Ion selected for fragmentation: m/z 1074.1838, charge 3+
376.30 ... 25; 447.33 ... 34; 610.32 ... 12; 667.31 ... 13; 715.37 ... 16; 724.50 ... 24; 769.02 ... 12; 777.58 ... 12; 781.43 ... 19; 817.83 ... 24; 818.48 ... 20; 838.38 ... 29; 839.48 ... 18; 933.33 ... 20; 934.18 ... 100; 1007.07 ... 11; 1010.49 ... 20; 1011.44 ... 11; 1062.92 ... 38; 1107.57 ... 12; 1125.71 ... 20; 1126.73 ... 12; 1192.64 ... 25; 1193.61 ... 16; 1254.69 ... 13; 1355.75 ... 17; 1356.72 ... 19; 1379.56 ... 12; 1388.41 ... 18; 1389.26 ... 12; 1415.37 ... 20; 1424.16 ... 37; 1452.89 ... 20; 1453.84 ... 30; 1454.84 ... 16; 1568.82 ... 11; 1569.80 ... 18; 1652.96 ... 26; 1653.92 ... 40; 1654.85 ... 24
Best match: [TMT6plex]-DQIESM[Oxidation]GGEFLTVNVTEDGN[Deamidated]GGGGYAK[TMT6plex]
Confidence: 0.95
Mods: a TMT 6/10/11-plex tag on the N-terminus, oxidation on M6, deamidation on N20 and a TMT 6/10/11-plex tag on K27
Elemental formula: C131[13C]8H216N32[15N]2O51S
Precursor mass error: +0.4 ppm
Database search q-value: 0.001
Organism: Paratrimastix pyriformis
Observed mass: 3219.530 Da
Ion assignments: {"376.30": "y1", "447.33": "y2", "610.32": "y3", "667.31": "y4", "724.50": "y5", "781.43": "y6", "838.38": "y7", "1010.49": "y9", "1254.69": "y11", "1355.75": "y12", "1568.82": "y14", "715.37": "b4", "1192.64": "b9", "1452.89": "b11", "777.58": "b12++", "1652.96": "b13", "1107.57": "y10-H2O", "1125.71": "y10 or b19-H2O++", "839.48": "y7 isotope", "1011.44": "y9 isotope", "1193.61": "b9 isotope"}

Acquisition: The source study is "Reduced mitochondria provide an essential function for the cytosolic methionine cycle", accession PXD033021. The sample analysed here came from Paratrimastix pyriformis. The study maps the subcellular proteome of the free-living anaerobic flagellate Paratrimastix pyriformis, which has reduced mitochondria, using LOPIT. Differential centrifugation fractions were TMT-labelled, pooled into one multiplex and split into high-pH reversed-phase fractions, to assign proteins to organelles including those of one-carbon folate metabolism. Sample conditions: material: cells; tmt channels: differential centrifugation subcellular fractions (LOPIT). Proteins were digested with trypsin. Recorded with CID fragmentation (instrument: Orbitrap Fusion). Fragment masses are of low resolution, good to about 0.5 m/z.